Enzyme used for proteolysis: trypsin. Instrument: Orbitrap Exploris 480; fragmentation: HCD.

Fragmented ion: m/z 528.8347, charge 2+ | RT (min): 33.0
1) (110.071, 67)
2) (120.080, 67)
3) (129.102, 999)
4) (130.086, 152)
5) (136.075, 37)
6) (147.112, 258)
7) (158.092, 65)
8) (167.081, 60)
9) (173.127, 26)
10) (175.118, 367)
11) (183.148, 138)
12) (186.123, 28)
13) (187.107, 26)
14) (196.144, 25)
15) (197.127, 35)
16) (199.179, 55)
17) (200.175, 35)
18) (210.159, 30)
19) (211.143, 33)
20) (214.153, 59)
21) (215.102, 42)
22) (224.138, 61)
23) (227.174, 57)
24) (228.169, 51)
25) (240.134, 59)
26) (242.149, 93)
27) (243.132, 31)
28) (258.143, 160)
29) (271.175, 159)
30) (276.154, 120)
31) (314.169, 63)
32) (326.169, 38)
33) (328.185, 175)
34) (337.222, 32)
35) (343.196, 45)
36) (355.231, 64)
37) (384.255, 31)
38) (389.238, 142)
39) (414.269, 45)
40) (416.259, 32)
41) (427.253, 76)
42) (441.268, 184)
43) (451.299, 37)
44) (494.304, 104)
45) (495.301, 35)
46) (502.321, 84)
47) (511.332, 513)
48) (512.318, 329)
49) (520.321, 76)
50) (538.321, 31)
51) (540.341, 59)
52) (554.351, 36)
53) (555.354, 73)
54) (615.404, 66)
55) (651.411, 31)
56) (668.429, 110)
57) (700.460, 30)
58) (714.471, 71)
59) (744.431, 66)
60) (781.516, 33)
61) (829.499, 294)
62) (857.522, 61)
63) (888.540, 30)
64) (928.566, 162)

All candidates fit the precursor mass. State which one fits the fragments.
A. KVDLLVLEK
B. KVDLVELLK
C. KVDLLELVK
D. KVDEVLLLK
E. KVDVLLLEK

Answer: E

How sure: 99%
Explained peaks: y1-H2O (129.102) | y1-NH3 (130.086) | y1 (147.112) | a2 (200.175) | b2-H2O (210.159) | b2-NH3 (211.143) | b2 (228.169) | y2-H2O (258.143) | y2 (276.154) | internal VDV (314.169) | b3-NH3 (326.169) | internal DVL (328.185) | b3 (343.196) | y3 (389.238) | internal VDVL (427.253) | internal DVLL (441.268) | y4 (502.321) | precursor-NH3(2+) (520.321) | b5-NH3 (538.321) | y5 (615.404) | b6-NH3 (651.411) | b6 (668.429) | y6 (714.471) | b7 (781.516) | y7 (829.499) | y8 (928.566)